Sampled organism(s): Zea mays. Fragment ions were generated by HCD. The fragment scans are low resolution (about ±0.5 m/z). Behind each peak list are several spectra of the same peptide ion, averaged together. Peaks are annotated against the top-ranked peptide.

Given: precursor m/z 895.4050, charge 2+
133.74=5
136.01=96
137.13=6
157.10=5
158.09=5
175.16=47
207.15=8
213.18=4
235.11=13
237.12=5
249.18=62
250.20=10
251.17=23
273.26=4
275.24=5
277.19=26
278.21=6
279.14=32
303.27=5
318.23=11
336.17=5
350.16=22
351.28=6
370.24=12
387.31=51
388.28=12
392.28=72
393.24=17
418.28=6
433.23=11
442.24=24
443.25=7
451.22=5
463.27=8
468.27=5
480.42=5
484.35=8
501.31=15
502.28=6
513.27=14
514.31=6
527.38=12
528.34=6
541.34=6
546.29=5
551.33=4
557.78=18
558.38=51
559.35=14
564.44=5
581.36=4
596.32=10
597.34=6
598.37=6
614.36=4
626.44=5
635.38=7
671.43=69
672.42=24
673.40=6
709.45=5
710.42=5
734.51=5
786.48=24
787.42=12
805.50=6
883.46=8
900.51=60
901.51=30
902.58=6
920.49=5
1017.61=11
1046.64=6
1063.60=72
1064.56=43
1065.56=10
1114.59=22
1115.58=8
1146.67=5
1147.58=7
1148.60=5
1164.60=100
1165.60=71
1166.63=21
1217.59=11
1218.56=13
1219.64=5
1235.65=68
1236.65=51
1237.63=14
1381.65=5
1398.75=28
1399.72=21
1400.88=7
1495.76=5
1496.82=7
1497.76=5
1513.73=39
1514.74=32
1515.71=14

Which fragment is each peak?
ion	m/z
y1	175.16
y3	387.31
y4	501.31
y5	558.38
y6	671.43
y7	786.48
y8	900.51
y9	1063.60
y10	1164.60
y11	1235.65
y12	1398.75
y13	1513.73
b2	277.19
b3	392.28
b5	626.44
y1-H2O	157.10
y1-NH3	158.09
y2-NH3	273.26
y3-NH3	370.24
y4-NH3	484.35
y5-NH3	541.34
y8-NH3	883.46
y10-H2O	1146.67
y10-NH3	1147.58
y11-H2O	1217.59
y11-NH3	1218.56
y12-NH3	1381.65
y13-H2O	1495.76
b6-H2O	709.45
a2	249.18
a4	527.38
Imm-Y	136.01
y3 13C	388.28
b3 13C	393.24
y4 13C	502.28
y5 13C	559.35
y6 13C	672.42
y7 13C	787.42
y8 13C	901.51
y9 13C	1064.56
y10-NH3 13C	1148.60
y10 13C	1165.60
y11-NH3 13C	1219.64
y11 13C	1236.65
y12 13C	1399.72
y13 13C	1514.74

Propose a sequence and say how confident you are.
1. IYDYATYNDLGNPDR (99%)

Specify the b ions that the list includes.
b2, b3 and b5.

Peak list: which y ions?
y1, y3, y4, y5, y6, y7, y8, y9, y10, y11, y12 and y13.

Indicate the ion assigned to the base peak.
Identity of m/z 1164.60: y10 - the last 10 residues (TYNDLGNPDR), charge 1+.

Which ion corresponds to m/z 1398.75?
The ion at m/z 1398.75 is y12, corresponding to the last 12 residues (YATYNDLGNPDR), charge 1+.